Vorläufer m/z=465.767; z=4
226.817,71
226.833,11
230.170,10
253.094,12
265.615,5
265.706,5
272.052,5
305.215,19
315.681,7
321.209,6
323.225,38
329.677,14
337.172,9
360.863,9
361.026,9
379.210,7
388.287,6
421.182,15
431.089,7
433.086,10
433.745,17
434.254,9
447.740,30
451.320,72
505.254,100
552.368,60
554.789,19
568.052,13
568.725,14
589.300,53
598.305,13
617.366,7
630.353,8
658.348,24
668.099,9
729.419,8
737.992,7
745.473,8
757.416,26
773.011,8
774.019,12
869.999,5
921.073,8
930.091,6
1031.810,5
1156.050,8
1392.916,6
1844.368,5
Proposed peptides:
1) [+304.2071]-ESHVHDVSITK[+304.2071] (0.99)
Cleavages seen: 9 of 10 | Source protein: Inosine-5'-monophosphate dehydrogenase (guaB, Q6MLD1) | Position in protein: 468-478 | Observed mass: 1859.039 Da
Peak assignments:
451.320  y1
552.368  y2
434.254  b1
658.348  b3
329.677  b3 2+
757.416  b4
379.210  b4 2+
447.740  b5 2+
505.254  b6 2+
337.172  b6 3+
554.789  b7 2+
598.305  b8 2+
589.300  b8-H2O 2+
630.353  a3
729.419  a4
253.094  internal HD
305.215  tag ion

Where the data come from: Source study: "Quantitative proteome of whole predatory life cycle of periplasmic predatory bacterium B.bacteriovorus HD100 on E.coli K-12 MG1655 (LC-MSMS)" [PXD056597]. The sample is from Bdellovibrio bacteriovorus HD100. The sample: strain: HD100 and K-12 MG1655; material: cell pellet; genotype: wild type; medium: Ca/HEPES buffer. Proteolysis was carried out with trypsin. Acquisition was done on Orbitrap Fusion Lumos.